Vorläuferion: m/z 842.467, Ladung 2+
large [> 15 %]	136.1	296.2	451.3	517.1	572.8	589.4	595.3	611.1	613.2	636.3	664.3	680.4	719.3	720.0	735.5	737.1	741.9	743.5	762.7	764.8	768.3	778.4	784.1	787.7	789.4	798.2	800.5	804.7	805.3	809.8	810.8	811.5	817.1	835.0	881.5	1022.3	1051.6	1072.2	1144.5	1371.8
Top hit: VTIILTTHNSGGLTEK 60%
Identified fragments: {"1144.5": "y(11)", "805.3": "y(8)", "572.8": "y(11)²⁺", "296.2": "b(3)-H2O"}

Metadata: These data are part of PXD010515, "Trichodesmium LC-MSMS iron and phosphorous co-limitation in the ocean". The sample originates from Trichodesmium erythraeum IMS101. The peptides come from proteins digested with trypsin. Acquisition instrument: Orbitrap Fusion. Expect fragment mass errors of up to 0.5 m/z.